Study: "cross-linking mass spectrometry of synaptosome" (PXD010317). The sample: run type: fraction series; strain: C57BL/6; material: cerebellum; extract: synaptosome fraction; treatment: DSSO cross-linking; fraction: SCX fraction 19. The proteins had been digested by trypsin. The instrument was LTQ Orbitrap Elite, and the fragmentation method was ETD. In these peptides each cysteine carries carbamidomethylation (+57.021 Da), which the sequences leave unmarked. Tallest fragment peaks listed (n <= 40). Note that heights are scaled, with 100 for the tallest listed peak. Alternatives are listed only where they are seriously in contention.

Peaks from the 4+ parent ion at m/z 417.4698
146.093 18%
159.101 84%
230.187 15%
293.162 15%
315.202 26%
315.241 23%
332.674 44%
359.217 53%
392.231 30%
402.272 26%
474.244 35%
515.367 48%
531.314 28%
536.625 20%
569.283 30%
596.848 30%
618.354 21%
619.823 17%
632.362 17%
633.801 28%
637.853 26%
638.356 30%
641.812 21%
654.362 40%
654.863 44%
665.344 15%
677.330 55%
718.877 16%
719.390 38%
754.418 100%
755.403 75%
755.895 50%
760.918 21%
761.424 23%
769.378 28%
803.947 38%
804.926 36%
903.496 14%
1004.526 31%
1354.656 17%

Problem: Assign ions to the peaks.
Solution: 159.101 = z1 +R | 315.202 = z2 +R | 332.674 = z5(2+) +HPD | 569.283 = z10(2+) | 633.801 = z11(2+) +E | 769.378 = z14(2+) +ALS | 315.241 = c3 +LAL | 402.272 = c4 +S | 531.314 = c5 +E | 632.362 = c6 +T | 719.390 = c7 +S | 1004.526 = c10 +DIG | 619.823 = c12(2+) +HP | 677.330 = c13(2+) +D | 665.344 = z5+H

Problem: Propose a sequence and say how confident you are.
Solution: LALSETSDIGHPDRR (0.99)